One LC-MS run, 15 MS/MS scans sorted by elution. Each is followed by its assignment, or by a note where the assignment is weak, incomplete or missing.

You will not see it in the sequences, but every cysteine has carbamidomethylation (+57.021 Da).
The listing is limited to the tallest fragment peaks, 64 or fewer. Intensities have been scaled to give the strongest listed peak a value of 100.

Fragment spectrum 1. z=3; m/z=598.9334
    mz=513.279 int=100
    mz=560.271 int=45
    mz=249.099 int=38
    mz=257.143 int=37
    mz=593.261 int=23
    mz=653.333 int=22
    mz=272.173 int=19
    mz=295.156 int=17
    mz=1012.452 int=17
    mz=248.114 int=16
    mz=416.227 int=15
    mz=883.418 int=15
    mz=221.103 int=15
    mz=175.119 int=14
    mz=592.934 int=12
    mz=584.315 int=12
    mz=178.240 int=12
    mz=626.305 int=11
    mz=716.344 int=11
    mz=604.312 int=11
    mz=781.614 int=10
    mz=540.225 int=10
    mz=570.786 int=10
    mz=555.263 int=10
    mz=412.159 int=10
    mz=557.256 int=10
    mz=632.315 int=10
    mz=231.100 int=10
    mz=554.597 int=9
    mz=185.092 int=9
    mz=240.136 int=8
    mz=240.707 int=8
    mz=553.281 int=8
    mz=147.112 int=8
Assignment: QHYQKETES[Phospho]APGSPR 0.95
Annotation:
y1+: 175.119
int. SP: 185.092
int. ET: 231.100
b2-H2O+: 248.114
b2-NH3+: 249.099
y5++: 257.143
y2+: 272.173
b3-NH3+: 412.159
y4+: 416.227
y5+: 513.279
b4-NH3+: 540.225
y11-H3PO4++: 570.786
y6+: 584.315
prec-H2O+++: 592.934
prec-NH3+++: 593.261
y7-H3PO4+: 653.333
y13-H3PO4++: 716.344
y9-H3PO4+: 883.418

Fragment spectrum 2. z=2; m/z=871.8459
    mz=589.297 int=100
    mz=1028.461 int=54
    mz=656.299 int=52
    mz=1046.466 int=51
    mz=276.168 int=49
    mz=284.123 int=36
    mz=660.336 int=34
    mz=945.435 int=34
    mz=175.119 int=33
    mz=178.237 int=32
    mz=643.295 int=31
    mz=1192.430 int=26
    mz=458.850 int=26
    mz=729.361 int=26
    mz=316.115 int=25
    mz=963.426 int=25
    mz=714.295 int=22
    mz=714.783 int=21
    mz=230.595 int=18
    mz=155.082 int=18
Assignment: EADPGETS[Phospho]SEAPSETR 0.45; alternatively EADPGETSS[Phospho]EAPSETR 0.35; alternatively EADPGET[Phospho]SSEAPSETR 0.10
Annotation (top candidate):
int. PG: 155.082
y1+: 175.119
y2+: 276.168
int. ADP: 284.123
b3+: 316.115
y5+: 589.297
y6+: 660.336
y13++: 714.295
y9-H3PO4+: 945.435

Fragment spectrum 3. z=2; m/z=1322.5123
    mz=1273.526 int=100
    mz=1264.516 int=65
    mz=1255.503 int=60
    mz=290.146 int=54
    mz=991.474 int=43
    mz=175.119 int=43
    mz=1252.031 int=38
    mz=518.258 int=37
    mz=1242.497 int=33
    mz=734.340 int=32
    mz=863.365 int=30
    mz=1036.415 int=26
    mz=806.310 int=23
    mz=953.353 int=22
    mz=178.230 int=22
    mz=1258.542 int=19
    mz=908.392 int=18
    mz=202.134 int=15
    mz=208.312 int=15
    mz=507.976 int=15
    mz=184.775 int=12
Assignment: EGEAAGGDHETES[Phospho]TSDKETDIDDR 0.40; alternatively EGEAAGGDHET[Phospho]ESTSDKETDIDDR 0.15; alternatively EGEAAGGDHETESTS[Phospho]DKETDIDDR 0.15; alternatively EGEAAGGDHETEST[Phospho]SDKETDIDDR 0.15
Annotation (top candidate):
y1+: 175.119
y2+: 290.146
y4+: 518.258
y6+: 734.340
b9-H2O+: 806.310
y7+: 863.365
b10+: 953.353
y8+: 991.474
b11-H2O+: 1036.415
prec-H3PO4++: 1273.526

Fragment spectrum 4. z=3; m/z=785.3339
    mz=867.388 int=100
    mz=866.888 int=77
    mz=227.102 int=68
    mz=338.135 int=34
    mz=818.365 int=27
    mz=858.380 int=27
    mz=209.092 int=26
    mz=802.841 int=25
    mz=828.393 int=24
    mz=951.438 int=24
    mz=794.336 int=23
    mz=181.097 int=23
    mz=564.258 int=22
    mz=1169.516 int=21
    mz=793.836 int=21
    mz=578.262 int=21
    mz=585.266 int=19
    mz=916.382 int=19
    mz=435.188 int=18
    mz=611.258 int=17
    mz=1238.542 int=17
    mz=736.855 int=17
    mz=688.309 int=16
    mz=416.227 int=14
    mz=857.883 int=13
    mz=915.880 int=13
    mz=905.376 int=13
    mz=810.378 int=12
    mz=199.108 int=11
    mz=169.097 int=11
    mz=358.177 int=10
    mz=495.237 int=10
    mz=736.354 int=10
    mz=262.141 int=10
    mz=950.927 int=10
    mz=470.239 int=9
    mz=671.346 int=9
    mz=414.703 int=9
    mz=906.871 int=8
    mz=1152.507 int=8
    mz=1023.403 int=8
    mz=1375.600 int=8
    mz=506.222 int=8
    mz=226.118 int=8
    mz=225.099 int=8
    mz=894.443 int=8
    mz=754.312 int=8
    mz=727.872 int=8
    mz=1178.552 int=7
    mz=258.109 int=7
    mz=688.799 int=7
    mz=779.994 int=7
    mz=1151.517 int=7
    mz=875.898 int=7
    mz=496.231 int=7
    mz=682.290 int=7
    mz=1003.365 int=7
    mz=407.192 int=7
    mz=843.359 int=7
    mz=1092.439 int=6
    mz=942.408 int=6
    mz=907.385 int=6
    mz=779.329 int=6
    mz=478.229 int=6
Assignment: EPEPAPPYHS[Phospho]PEDSRDHADK 0.99
Annotation:
int. PA: 169.097
a2+: 199.108
b2-H2O+: 209.092
b2+: 227.102
y2+: 262.141
b3-H2O+: 338.135
int. PPY: 358.177
y7++: 414.703
b4-H2O+: 435.188
y4+: 470.239
int. PPYH: 495.237
int. SRDH: 496.231
b5-H2O+: 506.222
y5+: 585.266
y12-H3PO4++: 688.309
prec-H2O+++: 779.329
y7-H2O+: 810.378
y14-H3PO4++: 818.365
y7+: 828.393
y15-H3PO4++: 866.888
y15-H3PO4++ 13C: 867.388
y15-H2O++: 906.871
y15++: 915.880
y15++ 13C: 916.382
y17-H3PO4++: 950.927
y10-H2O+: 1151.517
y10-NH3+: 1152.507
y10+: 1169.516
y11-H3PO4+: 1238.542
y12-H3PO4+: 1375.600

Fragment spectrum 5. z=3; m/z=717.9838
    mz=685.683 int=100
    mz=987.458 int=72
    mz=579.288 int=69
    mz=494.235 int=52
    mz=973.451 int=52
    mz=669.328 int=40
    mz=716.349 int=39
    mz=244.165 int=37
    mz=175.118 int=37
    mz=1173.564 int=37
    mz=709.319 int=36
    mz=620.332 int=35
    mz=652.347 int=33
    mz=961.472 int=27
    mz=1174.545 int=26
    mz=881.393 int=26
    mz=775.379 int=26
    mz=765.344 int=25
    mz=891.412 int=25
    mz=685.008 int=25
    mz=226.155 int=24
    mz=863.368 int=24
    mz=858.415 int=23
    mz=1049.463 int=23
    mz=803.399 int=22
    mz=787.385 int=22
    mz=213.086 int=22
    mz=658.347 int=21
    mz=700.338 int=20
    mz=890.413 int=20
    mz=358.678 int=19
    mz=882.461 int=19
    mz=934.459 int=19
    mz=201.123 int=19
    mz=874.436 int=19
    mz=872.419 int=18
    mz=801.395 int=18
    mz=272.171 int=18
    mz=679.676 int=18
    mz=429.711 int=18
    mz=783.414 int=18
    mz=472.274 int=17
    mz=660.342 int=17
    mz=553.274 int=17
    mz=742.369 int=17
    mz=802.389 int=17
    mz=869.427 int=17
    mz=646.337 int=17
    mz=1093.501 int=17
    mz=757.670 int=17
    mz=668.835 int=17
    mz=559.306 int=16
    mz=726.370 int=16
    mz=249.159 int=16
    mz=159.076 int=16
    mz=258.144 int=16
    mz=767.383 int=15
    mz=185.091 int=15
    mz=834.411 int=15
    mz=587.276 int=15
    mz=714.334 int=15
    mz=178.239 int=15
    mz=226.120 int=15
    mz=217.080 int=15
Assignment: SLGSEEINPVHT[Phospho]DNFQER 0.85; alternatively SLGS[Phospho]EEINPVHTDNFQER 0.05
Annotation (top candidate):
y1+: 175.118
b2+: 201.123
b3+: 258.144
y4+: 579.288
b7+: 716.349
y7-H3PO4+: 891.412

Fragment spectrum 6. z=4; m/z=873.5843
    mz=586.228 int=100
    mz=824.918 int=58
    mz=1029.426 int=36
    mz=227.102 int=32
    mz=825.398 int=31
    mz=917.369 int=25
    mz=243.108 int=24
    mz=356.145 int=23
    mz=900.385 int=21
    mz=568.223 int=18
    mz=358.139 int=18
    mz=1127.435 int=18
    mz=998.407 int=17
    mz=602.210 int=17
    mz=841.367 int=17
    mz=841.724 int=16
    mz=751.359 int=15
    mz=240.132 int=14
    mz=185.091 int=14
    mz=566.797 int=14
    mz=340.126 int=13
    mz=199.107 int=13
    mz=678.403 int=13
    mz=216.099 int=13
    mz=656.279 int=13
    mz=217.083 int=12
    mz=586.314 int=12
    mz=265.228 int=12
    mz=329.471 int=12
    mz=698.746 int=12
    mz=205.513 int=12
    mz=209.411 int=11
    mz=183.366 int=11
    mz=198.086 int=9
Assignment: AQKENS[Phospho]MEEPEEMDSQDAETTNTTEPMDHS 0.55
Annotation:
y2+: 243.108
y3-H2O+: 340.126
int. EEP: 356.145
y3+: 358.139
y5-H2O+: 568.223
y5+: 586.228
int. PEEMD: 602.210
b8-H3PO4+: 900.385
y8+: 917.369
b9-H3PO4+: 1029.426

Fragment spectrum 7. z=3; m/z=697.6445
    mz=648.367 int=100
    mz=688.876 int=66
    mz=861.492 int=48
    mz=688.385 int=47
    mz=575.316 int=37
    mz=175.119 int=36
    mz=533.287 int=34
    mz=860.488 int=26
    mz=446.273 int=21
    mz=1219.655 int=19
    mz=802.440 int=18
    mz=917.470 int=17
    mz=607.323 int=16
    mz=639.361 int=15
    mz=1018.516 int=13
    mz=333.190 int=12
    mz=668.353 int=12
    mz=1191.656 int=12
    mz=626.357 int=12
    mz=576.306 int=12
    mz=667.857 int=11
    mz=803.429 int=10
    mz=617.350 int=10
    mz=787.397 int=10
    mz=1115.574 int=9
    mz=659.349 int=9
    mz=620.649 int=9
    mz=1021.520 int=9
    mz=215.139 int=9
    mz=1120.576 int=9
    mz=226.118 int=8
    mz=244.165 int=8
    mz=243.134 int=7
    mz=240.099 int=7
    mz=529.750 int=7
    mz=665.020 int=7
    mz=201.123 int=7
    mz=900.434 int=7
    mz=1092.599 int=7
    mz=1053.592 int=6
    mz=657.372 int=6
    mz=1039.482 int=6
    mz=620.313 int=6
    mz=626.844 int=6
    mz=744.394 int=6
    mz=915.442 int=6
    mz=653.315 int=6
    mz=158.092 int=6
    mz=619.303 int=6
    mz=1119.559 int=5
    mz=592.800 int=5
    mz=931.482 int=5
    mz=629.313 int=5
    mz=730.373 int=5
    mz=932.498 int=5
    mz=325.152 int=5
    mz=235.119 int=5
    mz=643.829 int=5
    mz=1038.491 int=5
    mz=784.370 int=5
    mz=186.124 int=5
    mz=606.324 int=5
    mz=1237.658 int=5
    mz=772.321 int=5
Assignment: QQGKS[Phospho]LSS[Phospho]PTDNLELSAR 0.70; alternatively QQGKSLS[Phospho]S[Phospho]PTDNLELSAR 0.25
Annotation (top candidate):
y1-NH3+: 158.092
y1+: 175.119
b2-NH3+: 240.099
y3+: 333.190
y4+: 446.273
y5+: 575.316
y11-H3PO4++: 592.800
y7+: 802.440
y8-NH3+: 900.434
y8+: 917.470
y9+: 1018.516
y10+: 1115.574

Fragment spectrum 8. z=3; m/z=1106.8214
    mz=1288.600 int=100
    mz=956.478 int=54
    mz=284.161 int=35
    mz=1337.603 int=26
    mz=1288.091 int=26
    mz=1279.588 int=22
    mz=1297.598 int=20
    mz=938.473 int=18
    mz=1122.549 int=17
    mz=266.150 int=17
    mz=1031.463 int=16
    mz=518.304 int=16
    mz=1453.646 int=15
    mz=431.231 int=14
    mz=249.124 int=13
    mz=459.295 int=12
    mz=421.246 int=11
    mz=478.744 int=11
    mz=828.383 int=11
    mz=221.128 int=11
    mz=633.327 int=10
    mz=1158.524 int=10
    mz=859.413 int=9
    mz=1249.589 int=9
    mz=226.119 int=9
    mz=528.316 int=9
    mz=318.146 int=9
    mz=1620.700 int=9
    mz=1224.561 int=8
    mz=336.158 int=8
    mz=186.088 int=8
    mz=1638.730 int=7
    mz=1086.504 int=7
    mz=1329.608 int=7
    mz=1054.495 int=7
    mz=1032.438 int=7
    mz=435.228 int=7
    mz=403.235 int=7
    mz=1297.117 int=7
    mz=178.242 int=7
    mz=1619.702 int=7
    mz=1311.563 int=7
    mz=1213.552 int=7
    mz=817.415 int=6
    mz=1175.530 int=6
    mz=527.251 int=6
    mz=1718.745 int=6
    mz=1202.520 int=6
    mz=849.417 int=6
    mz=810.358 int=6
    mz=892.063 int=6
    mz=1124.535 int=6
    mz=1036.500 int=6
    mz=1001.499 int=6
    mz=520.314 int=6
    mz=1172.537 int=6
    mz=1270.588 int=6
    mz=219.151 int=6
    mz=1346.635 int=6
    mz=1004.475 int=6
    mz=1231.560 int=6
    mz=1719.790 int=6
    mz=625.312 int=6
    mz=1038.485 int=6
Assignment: LSTFVPYQDRGGQEPAGAGS[Phospho]PS[Phospho]PPEDRNTK 0.30; alternatively LS[Phospho]TFVPYQDRGGQEPAGAGSPS[Phospho]PPEDRNTK 0.15; alternatively LST[Phospho]FVPYQDRGGQEPAGAGSPS[Phospho]PPEDRNTK 0.10
Annotation (top candidate):
int. GAG: 186.088
int. PAG: 226.119
b3-H2O+: 284.161
int. STF-H2O: 318.146
int. STF: 336.158
b4-H2O+: 431.231
y8++: 478.744
y4+: 518.304
y5+: 633.327
y8-H2O+: 938.473
y8+: 956.478
y10-H3PO4+: 1122.549
y10-H2O+: 1202.520

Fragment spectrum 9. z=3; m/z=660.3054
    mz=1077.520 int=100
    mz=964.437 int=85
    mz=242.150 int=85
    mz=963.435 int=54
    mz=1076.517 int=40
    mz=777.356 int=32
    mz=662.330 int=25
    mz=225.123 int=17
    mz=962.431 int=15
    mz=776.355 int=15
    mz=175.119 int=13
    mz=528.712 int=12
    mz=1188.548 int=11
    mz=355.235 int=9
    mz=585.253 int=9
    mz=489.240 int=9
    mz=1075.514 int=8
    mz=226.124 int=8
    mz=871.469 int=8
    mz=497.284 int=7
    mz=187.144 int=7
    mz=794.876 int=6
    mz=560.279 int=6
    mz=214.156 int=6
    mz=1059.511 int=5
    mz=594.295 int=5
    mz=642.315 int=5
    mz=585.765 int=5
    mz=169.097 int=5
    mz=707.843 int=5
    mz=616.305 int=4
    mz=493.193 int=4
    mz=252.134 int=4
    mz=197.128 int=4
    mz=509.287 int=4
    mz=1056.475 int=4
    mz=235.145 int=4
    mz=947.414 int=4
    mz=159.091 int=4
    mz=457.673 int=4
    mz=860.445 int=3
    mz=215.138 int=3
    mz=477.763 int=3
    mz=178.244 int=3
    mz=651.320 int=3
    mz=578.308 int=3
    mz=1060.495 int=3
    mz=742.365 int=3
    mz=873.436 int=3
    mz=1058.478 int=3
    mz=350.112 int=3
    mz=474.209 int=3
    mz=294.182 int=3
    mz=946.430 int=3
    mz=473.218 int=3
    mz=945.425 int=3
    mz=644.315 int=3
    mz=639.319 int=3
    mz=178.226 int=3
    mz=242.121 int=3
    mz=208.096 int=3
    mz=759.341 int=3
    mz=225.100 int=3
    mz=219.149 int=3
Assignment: RMNM[Oxidation]ELQLQGDSAQGER 0.55; alternatively RM[Oxidation]NMELQLQGDSAQGER 0.35
Annotation (top candidate):
y1+: 175.119
y9++: 474.209
y4+: 489.240
y5+: 560.279
y12-H2O++: 642.315
y12++: 651.320
y9+: 947.414
y10+: 1060.495
y11+: 1188.548
Probable co-eluting peptide: LQIWDTAGQER (2+, m/z 658.83): b2+ 242.150, b3+ 355.235, y7+ 776.355, y8+ 962.431, y9+ 1075.514

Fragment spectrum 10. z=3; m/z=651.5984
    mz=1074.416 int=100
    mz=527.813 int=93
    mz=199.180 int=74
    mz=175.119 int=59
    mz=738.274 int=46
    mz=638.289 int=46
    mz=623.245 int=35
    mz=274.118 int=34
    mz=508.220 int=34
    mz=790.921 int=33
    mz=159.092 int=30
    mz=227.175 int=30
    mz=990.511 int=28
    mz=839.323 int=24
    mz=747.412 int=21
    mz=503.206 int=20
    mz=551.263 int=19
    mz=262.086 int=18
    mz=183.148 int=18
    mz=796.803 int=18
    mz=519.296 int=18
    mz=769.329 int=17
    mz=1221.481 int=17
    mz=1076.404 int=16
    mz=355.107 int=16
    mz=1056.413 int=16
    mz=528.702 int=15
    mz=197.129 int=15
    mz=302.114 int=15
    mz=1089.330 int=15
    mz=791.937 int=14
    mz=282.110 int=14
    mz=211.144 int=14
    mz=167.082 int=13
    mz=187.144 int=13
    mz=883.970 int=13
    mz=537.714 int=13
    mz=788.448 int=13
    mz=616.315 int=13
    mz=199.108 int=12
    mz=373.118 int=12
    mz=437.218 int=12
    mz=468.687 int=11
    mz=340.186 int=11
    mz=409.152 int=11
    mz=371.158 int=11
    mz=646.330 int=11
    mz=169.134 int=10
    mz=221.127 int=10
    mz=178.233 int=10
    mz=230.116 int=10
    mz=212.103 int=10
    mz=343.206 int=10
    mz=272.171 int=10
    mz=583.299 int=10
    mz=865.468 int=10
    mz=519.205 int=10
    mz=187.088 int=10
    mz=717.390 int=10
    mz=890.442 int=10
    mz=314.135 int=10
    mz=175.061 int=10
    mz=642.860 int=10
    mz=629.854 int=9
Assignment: LLQTCFSS[Phospho]PTDDSMDR 0.85; alternatively LLQTCFS[Phospho]SPTDDSMDR 0.10
Annotation (top candidate):
y1+: 175.119
a2+: 199.180
b2+: 227.175
int. PTD: 314.135
int. TCF: 409.152
y8++: 468.687
y9-H3PO4++: 503.206
y4+: 508.220
b5+: 616.315
y5+: 623.245
y6+: 738.274
y7+: 839.323

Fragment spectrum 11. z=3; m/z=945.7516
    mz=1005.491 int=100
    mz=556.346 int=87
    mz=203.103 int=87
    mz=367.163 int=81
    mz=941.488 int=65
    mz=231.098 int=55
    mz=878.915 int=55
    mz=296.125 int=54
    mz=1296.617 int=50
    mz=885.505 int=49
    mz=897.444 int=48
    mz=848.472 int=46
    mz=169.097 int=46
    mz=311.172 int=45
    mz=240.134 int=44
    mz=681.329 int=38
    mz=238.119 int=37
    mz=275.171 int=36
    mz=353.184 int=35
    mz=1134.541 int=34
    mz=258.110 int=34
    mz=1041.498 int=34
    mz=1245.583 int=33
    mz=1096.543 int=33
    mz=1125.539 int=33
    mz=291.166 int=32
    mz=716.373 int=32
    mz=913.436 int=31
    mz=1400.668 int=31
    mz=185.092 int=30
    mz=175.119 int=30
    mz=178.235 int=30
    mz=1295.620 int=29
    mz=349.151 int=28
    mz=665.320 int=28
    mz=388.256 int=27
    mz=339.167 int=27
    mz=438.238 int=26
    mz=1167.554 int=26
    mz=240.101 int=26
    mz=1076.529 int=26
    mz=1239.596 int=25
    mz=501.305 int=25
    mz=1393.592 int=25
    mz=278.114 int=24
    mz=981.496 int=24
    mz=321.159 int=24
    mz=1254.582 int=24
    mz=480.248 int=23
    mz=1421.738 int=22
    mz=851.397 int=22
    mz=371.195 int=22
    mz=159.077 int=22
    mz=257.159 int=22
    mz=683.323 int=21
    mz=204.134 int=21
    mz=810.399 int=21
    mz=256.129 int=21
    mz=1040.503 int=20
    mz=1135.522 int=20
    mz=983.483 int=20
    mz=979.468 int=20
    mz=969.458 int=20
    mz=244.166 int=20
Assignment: TEGDSPAAALS[Phospho]PQMHQEPVQQDFSGK 0.90
Annotation:
a2+: 203.103
y2+: 204.134
b2+: 231.098
int. SPA-H2O: 238.119
int. PAA: 240.134
int. SPA: 256.129
y3+: 291.166
int. PAAA: 311.172
y4+: 438.238
y6+: 681.329
b10+: 913.436
y17-H3PO4++: 969.458
y9+: 1005.491
y19-H3PO4++: 1040.503
y10+: 1134.541
y11-NH3+: 1245.583

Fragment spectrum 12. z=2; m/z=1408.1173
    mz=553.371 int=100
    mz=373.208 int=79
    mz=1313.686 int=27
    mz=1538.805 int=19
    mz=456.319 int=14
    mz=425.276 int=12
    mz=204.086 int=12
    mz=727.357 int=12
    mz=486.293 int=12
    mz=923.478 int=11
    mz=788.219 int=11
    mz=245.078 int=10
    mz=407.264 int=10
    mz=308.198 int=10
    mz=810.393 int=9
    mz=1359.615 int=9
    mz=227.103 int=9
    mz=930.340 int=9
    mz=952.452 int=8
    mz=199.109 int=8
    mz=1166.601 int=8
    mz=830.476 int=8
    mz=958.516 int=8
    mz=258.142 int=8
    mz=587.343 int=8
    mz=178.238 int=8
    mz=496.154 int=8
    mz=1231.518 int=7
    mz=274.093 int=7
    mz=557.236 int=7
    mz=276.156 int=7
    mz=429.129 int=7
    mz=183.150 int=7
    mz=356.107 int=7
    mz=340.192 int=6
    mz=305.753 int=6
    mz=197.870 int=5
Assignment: QSSMDS[Phospho]EGNFNPQPVDTSNITIPEK 0.35; alternatively QS[Phospho]SMDSEGNFNPQPVDTSNITIPEK 0.30; alternatively QSS[Phospho]MDSEGNFNPQPVDTSNITIPEK 0.30
Annotation (top candidate):
y2-H2O+: 258.142
y2+: 276.156
y3+: 373.208
int. ITIP: 425.276
y4+: 486.293
y5+: 587.343
y12+: 1313.686
y14+: 1538.805

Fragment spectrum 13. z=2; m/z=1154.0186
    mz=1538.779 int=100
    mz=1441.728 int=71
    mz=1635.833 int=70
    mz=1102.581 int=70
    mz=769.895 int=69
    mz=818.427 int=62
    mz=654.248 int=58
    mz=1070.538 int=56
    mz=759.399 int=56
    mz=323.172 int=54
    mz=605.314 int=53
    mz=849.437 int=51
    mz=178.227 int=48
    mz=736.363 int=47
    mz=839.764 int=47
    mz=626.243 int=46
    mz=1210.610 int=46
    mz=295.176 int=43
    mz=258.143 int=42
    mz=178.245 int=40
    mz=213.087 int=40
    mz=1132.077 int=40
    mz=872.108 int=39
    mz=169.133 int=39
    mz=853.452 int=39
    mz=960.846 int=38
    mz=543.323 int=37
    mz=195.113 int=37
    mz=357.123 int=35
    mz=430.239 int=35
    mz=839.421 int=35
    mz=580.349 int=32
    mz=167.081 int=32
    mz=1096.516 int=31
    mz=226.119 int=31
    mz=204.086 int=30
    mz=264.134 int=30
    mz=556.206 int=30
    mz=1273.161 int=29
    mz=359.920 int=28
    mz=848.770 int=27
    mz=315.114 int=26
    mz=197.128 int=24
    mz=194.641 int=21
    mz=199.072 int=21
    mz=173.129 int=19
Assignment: QMNMS[Phospho]PPPGNAGPVIMSLEEK 0.90
Annotation:
int. AGP: 226.119
y2-H2O+: 258.143
b3-NH3+: 357.123
y5+: 605.314
y6+: 736.363
y15++: 769.895
y16++: 818.427
y7+: 849.437
y10+: 1102.581
y14+: 1441.728
y15+: 1538.779
y16+: 1635.833

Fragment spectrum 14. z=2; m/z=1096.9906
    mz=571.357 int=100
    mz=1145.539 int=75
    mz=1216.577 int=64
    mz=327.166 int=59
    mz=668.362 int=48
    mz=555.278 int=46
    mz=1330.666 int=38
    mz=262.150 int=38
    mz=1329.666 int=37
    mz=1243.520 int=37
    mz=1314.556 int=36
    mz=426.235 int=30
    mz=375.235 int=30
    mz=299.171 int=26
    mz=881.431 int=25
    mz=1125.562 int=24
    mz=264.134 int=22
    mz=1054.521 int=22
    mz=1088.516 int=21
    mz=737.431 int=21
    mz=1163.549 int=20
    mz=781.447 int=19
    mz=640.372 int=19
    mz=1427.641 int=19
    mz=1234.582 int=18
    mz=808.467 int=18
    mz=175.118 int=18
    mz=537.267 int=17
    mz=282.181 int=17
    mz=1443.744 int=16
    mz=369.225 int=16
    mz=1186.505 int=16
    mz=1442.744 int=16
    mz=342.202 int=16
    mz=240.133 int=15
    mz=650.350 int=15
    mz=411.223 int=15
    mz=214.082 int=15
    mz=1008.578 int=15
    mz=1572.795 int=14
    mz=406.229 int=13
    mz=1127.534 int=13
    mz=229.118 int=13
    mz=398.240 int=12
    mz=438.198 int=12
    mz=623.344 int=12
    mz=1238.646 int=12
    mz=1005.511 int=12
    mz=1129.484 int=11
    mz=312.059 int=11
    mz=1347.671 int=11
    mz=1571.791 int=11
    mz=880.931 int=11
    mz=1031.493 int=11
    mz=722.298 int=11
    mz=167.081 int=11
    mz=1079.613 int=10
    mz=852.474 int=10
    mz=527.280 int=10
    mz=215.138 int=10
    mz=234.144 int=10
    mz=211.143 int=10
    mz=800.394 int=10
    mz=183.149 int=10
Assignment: SGS[Phospho]IVELLAGGGSSCS[Phospho]PVLSR 0.60; alternatively S[Phospho]GSIVELLAGGGSSCS[Phospho]PVLSR 0.30
Annotation (top candidate):
y1+: 175.118
b3-H3PO4+: 214.082
int. VE: 229.118
y2+: 262.150
int. LAGG: 299.171
b3+: 312.059
b4-H3PO4+: 327.166
int. IVE: 342.202
y3+: 375.235
b5-H3PO4+: 426.235
b6-H3PO4+: 555.278
y5+: 571.357
y6-H3PO4+: 640.372
b7-H3PO4+: 668.362
b8-H3PO4+: 781.447
b9-H3PO4+: 852.474
y10-H3PO4+: 1031.493
y11-H3PO4+: 1088.516
y10+: 1129.484
y12-H3PO4+: 1145.539
y11+: 1186.505
y13-H3PO4+: 1216.577
y12+: 1243.520
y13+: 1314.556
y14-H3PO4+: 1329.666
y14-H3PO4+ 13C: 1330.666
y14+: 1427.641
y15-H3PO4+: 1442.744
y15-H3PO4+ 13C: 1443.744
y16-H3PO4+: 1571.791
y16-H3PO4+ 13C: 1572.795

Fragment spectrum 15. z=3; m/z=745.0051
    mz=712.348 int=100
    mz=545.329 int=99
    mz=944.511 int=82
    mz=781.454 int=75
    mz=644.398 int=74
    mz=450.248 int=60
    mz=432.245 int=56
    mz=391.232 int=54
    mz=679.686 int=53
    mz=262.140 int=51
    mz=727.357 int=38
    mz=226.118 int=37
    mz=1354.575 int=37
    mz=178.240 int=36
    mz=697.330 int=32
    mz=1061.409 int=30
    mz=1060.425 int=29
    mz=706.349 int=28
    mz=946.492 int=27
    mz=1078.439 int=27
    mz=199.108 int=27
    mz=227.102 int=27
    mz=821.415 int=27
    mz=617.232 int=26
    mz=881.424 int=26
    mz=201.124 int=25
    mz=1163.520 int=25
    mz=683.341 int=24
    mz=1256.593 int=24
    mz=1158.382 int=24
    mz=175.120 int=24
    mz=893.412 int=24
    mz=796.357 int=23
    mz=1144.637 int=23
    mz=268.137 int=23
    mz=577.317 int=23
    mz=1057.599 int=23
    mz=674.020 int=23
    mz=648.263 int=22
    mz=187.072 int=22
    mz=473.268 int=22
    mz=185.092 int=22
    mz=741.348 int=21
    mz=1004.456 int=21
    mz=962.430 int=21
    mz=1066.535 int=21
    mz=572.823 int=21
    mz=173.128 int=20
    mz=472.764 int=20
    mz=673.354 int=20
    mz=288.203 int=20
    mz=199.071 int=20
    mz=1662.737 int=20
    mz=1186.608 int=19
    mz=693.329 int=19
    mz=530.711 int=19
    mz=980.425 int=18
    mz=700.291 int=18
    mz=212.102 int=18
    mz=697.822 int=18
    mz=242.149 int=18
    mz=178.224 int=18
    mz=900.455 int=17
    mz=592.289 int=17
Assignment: [Gln->pyro-Glu]-QRS[Phospho]LS[Phospho]TSGESLYHVLGLDK 0.25; alternatively [Gln->pyro-Glu]-QRS[Phospho]LSTS[Phospho]GESLYHVLGLDK 0.20; alternatively [Gln->pyro-Glu]-QRS[Phospho]LST[Phospho]SGESLYHVLGLDK 0.20; alternatively [Gln->pyro-Glu]-QRSLS[Phospho]TS[Phospho]GESLYHVLGLDK 0.15
Annotation (top candidate):
int. SL-CO: 173.128
int. GE: 187.072
int. SL: 201.124
y2+: 262.140
b2+: 268.137
y7++: 391.232
y4+: 432.245
b4-H3PO4+: 450.248
y8++: 472.764
y8++ 13C: 473.268
y5+: 545.329
y10++: 572.823
y6+: 644.398
prec-H3PO4+++: 712.348
y7+: 781.454
y8+: 944.511
y9+: 1057.599
y10+: 1144.637
b10-H2O+: 1158.382
b12-H3PO4+: 1354.575

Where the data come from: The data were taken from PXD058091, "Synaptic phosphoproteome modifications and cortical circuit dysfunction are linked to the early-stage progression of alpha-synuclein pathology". The sample was prepared from Mus musculus. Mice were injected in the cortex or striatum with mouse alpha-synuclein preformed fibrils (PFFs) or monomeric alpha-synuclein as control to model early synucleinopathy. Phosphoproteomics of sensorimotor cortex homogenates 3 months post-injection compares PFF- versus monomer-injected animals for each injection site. The digesting enzyme was trypsin. Mass spectrometer: Orbitrap Fusion Lumos. Fragmentation method: HCD.